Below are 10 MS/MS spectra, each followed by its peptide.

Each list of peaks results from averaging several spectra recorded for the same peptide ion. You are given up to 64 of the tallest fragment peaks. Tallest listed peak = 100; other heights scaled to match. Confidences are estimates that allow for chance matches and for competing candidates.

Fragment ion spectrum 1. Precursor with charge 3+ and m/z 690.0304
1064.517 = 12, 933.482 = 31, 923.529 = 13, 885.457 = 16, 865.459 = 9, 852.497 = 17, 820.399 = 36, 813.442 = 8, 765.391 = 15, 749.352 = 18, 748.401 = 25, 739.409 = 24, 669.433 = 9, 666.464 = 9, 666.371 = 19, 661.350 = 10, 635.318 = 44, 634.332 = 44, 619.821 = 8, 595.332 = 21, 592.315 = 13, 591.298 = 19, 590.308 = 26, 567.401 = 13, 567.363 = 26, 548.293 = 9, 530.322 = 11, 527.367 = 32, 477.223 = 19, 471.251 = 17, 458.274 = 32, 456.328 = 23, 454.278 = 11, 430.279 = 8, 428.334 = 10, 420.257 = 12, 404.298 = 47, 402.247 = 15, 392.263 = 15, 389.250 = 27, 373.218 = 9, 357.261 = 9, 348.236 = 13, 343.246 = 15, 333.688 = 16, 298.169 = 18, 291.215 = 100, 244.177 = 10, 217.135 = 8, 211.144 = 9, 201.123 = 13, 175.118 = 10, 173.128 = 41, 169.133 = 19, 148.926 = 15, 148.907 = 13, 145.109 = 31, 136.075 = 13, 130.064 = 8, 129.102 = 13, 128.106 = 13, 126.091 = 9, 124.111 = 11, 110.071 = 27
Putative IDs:
* [iTRAQ4plex]-ALEHAFQLEHIMDLTR, probability 99%
Interpreted peaks: {"y1": 175.118, "y3": 389.250, "y5": 635.318, "y6": 748.401, "y7": 885.457, "b3": 458.274, "b4": 595.332, "b4^2": 298.169, "b5": 666.371, "b5^2": 333.688, "b6": 813.442, "b7^2": 471.251, "b9^2": 592.315, "a3": 430.279, "immonium H": 110.071, "cleaved tag": 145.109}

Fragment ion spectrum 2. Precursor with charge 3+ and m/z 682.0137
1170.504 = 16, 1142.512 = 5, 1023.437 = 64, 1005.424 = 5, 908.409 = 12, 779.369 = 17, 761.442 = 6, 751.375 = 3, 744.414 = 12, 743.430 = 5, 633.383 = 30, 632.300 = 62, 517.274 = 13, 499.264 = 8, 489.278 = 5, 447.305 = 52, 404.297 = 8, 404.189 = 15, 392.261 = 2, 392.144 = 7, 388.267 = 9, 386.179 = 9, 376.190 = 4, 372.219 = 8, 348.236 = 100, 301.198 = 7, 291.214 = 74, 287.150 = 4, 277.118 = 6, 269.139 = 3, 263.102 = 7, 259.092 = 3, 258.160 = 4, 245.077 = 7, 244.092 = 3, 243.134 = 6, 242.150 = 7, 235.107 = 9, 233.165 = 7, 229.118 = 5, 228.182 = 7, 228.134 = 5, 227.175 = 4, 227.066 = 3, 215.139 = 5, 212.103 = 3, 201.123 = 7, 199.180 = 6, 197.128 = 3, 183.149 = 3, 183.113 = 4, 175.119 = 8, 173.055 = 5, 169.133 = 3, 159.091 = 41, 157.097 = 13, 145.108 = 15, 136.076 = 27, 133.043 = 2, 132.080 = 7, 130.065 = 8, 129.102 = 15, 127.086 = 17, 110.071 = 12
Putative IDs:
* [iTRAQ4plex]-DGSIDFEDFLQWVGK[iTRAQ4plex], probability 99%
Interpreted peaks: {"y1": 291.214, "y2": 348.236, "y3": 447.305, "y4": 633.383, "y5": 761.442, "b3": 404.189, "b4": 517.274, "b5": 632.300, "b6": 779.369, "b7": 908.409, "b8": 1023.437, "b9": 1170.504, "y5-17": 744.414, "b3-18": 386.179, "b4-18": 499.264, "b8-18": 1005.424, "a3": 376.190, "a4": 489.278, "a6": 751.375, "a9": 1142.512, "internal VG-28": 129.102, "internal VG": 157.097, "internal SI-18": 183.113, "internal SI": 201.123, "internal ED-18": 227.066, "internal ID": 229.118, "internal DF-28": 235.107, "internal LQ": 242.150, "internal ED": 245.077, "internal DF": 263.102, "internal FE": 277.118, "internal DFE": 392.144, "immonium W": 159.091, "cleaved tag": 145.108}

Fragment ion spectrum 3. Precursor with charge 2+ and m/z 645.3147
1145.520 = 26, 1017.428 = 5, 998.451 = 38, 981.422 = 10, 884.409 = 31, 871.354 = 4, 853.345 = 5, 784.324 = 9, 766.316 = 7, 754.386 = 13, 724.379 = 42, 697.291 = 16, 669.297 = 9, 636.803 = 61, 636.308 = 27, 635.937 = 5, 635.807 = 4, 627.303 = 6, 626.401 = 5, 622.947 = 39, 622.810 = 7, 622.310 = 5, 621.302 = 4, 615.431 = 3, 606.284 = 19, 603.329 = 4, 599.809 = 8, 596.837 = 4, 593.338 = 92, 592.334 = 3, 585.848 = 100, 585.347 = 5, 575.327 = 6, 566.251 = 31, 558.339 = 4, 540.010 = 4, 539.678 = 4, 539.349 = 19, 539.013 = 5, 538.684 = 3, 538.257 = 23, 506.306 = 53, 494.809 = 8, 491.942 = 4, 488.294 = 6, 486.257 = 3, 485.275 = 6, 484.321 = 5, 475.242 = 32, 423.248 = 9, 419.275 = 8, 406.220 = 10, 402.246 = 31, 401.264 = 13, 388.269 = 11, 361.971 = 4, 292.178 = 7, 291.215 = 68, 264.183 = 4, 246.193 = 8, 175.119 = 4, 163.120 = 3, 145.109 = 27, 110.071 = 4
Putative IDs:
* [iTRAQ4plex]-FNC[Carbamidomethyl]MSSQK[iTRAQ4plex], probability 99%
Interpreted peaks: {"y1": 291.215, "y2": 419.275, "y3": 506.306, "y4": 593.338, "y5": 724.379, "y6": 884.409, "y7": 998.451, "b1": 292.178, "b2": 406.220, "b3": 566.251, "b4": 697.291, "b5": 784.324, "b6": 871.354, "y2-18": 401.264, "y2-17": 402.246, "y3-18": 488.294, "y4-18": 575.327, "b5-18": 766.316, "b6-18": 853.345, "a1": 264.183, "a3": 538.257, "a4": 669.297, "p-18^2": 636.308, "p-17^2": 636.803, "cleaved tag": 145.109}

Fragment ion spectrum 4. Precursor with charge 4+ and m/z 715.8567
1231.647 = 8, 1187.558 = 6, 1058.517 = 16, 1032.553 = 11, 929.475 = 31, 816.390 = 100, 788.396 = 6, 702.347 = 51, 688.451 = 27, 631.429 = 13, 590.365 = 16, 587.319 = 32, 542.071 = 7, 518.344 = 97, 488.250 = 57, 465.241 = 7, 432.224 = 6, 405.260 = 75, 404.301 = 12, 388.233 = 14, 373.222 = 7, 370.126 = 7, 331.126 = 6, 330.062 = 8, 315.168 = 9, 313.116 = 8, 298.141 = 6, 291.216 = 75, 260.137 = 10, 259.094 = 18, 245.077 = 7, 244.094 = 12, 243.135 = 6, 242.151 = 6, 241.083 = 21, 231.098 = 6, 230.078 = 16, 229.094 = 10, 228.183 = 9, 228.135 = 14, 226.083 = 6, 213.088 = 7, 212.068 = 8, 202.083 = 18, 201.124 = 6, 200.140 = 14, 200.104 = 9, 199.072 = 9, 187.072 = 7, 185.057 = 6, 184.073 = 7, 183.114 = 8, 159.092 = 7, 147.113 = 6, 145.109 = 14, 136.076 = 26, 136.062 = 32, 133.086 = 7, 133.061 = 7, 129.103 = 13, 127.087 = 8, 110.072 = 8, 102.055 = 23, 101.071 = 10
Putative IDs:
* [iTRAQ4plex]-DLDVDNIEEESNIAQDNNGILNK[iTRAQ4plex], probability 99%
Interpreted peaks: {"y1": 291.216, "y2": 405.260, "y3": 518.344, "y4": 631.429, "y5": 688.451, "b1": 260.137, "b2": 373.222, "b3": 488.250, "b4": 587.319, "b5": 702.347, "b6": 816.390, "b7": 929.475, "b8": 1058.517, "b9": 1187.558, "y2-17": 388.233, "a6": 788.396, "internal SN-18": 184.073, "internal AQ": 200.104, "internal NI-28": 200.140, "internal SN": 202.083, "internal NI": 228.135, "internal NN": 229.094, "internal DN": 230.078, "internal EE-28": 231.098, "internal EE-18": 241.083, "internal IE": 243.135, "internal QD": 244.094, "internal EE": 259.094, "internal ESN-18": 313.116, "internal SNI": 315.168, "internal ESN": 331.126, "immonium Q": 101.071, "immonium E": 102.055, "cleaved tag": 145.109}

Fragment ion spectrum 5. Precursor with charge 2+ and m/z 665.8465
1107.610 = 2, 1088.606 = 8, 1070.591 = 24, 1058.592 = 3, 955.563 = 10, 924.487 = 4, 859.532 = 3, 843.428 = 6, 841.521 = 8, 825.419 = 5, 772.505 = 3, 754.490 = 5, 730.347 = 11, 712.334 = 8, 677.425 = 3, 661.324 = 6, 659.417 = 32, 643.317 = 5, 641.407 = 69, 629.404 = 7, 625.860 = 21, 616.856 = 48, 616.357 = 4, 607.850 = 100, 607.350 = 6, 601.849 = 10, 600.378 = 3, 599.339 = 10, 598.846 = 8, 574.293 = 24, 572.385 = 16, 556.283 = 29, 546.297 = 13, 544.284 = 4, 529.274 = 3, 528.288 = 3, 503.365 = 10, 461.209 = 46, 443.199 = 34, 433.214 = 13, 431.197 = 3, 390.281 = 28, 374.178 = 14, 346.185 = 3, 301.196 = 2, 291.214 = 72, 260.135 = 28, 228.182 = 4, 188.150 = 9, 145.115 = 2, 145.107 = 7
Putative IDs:
* [iTRAQ4plex]-DNSISS[Phospho]IVK[iTRAQ4plex], probability 98%
Interpreted peaks: {"y1": 291.214, "y2": 390.281, "y3": 503.365, "b1": 260.135, "b2": 374.178, "b3": 461.209, "b4": 574.293, "b5": 661.324, "y4-98": 572.385, "y5-98": 659.417, "y6-98": 772.505, "y7-98": 859.532, "b3-18": 443.199, "b4-18": 556.283, "b5-18": 643.317, "b6-98": 730.347, "b7-98": 843.428, "a2": 346.185, "a3": 433.214, "a4": 546.297, "p-98^2": 616.856, "cleaved tag": 145.107}

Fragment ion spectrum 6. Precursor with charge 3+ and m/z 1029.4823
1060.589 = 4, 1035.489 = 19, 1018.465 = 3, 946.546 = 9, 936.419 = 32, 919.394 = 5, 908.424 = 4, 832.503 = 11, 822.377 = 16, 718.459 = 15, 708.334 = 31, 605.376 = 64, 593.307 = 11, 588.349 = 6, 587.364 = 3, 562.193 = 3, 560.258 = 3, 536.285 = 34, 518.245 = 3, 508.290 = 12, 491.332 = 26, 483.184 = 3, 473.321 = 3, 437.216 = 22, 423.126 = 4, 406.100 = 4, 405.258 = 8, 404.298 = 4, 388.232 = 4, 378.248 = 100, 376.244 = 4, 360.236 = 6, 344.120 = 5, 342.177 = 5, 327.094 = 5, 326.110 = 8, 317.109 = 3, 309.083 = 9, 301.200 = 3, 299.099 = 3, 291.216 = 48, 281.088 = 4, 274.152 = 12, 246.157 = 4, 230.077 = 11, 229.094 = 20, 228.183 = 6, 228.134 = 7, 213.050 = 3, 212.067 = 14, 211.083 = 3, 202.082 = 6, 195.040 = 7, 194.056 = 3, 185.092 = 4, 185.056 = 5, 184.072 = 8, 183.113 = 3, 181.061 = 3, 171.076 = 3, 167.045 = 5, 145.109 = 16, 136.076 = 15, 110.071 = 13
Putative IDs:
* [iTRAQ4plex]-EYVGDNNVTTSNDNMNNNNNINISK[iTRAQ4plex], probability 99%
Interpreted peaks: {"y1": 291.216, "y2": 378.248, "y3": 491.332, "y4": 605.376, "y5": 718.459, "y6": 832.503, "y7": 946.546, "y8": 1060.589, "b1": 274.152, "b2": 437.216, "b3": 536.285, "b4": 593.307, "b5": 708.334, "b6": 822.377, "b7": 936.419, "b8": 1035.489, "y2-18": 360.236, "y3-18": 473.321, "y4-18": 587.364, "y4-17": 588.349, "b7-17": 919.394, "b8-17": 1018.465, "a1": 246.157, "a3": 508.290, "a7": 908.424, "internal SN-18": 184.072, "internal SN": 202.082, "internal NI": 228.134, "internal NN": 229.094, "internal DN": 230.077, "internal SND-18": 299.099, "internal SND": 317.109, "internal NNI": 342.177, "internal DNN": 344.120, "immonium Y": 136.076, "cleaved tag": 145.109}

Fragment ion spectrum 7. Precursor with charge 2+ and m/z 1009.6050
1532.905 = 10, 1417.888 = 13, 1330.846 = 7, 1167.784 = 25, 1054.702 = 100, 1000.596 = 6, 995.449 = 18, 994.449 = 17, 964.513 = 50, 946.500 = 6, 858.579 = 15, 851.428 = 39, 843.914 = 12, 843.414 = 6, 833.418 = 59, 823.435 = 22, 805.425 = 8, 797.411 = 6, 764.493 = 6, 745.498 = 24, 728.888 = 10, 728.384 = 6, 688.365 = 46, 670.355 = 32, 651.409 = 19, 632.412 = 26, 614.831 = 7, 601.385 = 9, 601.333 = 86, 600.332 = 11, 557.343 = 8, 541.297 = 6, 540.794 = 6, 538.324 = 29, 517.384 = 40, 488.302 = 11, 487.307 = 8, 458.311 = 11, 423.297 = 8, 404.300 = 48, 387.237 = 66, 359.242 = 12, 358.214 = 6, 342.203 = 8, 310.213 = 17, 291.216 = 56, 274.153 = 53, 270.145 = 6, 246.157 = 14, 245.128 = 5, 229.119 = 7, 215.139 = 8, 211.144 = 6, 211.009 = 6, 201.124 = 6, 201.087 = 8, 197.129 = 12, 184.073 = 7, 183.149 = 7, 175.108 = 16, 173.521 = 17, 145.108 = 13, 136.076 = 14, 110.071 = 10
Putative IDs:
* [iTRAQ4plex]-EIVDSYLPVILDIIK[iTRAQ4plex], probability 99%
Interpreted peaks: {"y1": 291.216, "y2": 404.300, "y3": 517.384, "y4": 632.412, "y5": 745.498, "y6": 858.579, "y8": 1054.702, "y9": 1167.784, "y10": 1330.846, "y11": 1417.888, "y12": 1532.905, "b1": 274.153, "b2": 387.237, "b4": 601.333, "b5": 688.365, "b6": 851.428, "b7": 964.513, "b5-18": 670.355, "b6-18": 833.418, "b7-18": 946.500, "a1": 246.157, "a2": 359.242, "a3": 458.311, "a6": 823.435, "p-18^2": 1000.596, "internal LP-28": 183.149, "internal PV": 197.129, "internal LD-28": 201.124, "internal LP": 211.144, "internal LD": 229.119, "internal LPV": 310.213, "internal ILD": 342.203, "internal LPVI": 423.297, "internal PVILD": 538.324, "internal PVILDI": 651.409, "immonium Y": 136.076, "cleaved tag": 145.108}

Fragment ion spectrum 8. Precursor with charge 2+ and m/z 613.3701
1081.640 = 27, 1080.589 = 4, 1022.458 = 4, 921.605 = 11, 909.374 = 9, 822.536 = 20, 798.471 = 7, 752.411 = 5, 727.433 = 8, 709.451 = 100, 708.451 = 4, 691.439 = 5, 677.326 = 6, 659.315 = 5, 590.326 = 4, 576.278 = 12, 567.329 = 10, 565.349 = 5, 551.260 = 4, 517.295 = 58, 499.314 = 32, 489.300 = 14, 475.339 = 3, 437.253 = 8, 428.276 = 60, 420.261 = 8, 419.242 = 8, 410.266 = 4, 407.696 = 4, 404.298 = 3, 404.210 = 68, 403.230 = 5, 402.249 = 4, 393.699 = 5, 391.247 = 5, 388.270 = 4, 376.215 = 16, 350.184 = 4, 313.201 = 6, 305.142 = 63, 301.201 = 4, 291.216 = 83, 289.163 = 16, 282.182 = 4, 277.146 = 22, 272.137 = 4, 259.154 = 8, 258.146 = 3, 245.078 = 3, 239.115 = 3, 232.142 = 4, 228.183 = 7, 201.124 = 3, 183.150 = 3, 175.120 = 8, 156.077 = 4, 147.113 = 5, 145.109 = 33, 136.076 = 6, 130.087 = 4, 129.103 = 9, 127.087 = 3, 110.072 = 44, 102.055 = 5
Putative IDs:
* [iTRAQ4plex]-C[Carbamidomethyl]VLPLAHK[iTRAQ4plex], probability 99%
Interpreted peaks: {"y1": 291.216, "y2": 428.276, "y3": 499.314, "y5": 709.451, "y6": 822.536, "y7": 921.605, "b1": 305.142, "b2": 404.210, "b3": 517.295, "b5": 727.433, "b6": 798.471, "y2-18": 410.266, "a1": 277.146, "a2": 376.215, "a3": 489.300, "internal PLA": 282.182, "internal PLAH": 419.242, "immonium H": 110.072, "cleaved tag": 145.109}

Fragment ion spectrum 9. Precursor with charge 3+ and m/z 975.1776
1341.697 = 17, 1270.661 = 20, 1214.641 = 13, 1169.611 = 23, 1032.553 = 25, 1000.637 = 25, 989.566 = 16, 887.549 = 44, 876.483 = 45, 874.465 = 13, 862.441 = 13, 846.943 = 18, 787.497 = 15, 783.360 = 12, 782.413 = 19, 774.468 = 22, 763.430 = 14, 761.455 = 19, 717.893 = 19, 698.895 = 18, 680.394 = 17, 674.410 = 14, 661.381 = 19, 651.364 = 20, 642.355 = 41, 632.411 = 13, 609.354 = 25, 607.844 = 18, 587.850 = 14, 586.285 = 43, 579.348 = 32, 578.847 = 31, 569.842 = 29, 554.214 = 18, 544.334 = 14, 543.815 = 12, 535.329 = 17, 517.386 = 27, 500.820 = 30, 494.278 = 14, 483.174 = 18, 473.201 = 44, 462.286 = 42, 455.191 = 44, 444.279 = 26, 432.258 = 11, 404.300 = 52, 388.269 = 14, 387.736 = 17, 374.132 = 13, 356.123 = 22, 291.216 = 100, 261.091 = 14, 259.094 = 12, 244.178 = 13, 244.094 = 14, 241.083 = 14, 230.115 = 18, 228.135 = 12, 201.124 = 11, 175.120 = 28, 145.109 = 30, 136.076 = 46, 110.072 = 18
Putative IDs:
* [iTRAQ4plex]-DK[iTRAQ4plex]ELLLSSMEEEQNIDEDIIK[iTRAQ4plex], probability 99%
Interpreted peaks: {"y1": 291.216, "y2": 404.300, "y3": 517.386, "y4": 632.411, "y5": 761.455, "y6": 876.483, "y7": 989.566, "b3": 661.381, "b4": 774.468, "b4^2": 387.736, "b5": 887.549, "b5^2": 444.279, "b6": 1000.637, "b6^2": 500.820, "b7^2": 544.334, "b8^2": 587.850, "b10^2": 717.893, "b11^2": 782.413, "b12^2": 846.943, "y9-17": 1214.641, "b7-18^2": 535.329, "b8-18^2": 578.847, "internal LS": 201.124, "internal NI": 228.135, "internal EE-18": 241.083, "internal EE": 259.094, "internal ME": 261.091, "cleaved tag": 145.109, "b8-18^2 iso1": 579.348}

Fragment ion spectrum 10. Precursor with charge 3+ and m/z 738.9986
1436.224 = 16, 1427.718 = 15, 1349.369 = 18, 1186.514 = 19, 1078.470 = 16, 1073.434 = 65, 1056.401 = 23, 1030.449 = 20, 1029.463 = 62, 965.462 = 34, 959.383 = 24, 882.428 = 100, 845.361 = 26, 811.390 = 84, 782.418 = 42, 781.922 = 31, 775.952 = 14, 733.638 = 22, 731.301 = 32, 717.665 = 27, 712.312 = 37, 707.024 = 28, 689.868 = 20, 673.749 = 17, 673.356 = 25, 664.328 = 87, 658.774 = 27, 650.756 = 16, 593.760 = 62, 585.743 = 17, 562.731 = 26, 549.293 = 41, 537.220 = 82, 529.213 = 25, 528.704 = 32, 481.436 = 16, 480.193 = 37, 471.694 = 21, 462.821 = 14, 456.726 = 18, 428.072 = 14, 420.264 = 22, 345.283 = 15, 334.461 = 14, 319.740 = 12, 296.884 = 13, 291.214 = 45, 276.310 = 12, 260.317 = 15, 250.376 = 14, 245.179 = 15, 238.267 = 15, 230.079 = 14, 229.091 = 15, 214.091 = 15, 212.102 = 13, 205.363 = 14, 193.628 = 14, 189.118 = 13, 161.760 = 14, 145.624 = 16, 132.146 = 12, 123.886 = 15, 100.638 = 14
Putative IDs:
* [iTRAQ4plex]-ENNNDNNNLM[Oxidation]AFDEEK[iTRAQ4plex], probability 99%
Interpreted peaks: {"y1": 291.214, "y2": 420.264, "y3": 549.293, "y4": 664.328, "y5": 811.390, "y6": 882.428, "y7": 1029.463, "b5": 731.301, "b6": 845.361, "b7": 959.383, "b8": 1073.434, "b9": 1186.514, "y7-64": 965.462, "b8-17": 1056.401, "p-64^3": 717.665}

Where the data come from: The sample was sourced from Plasmodium falciparum. Fragmented by HCD.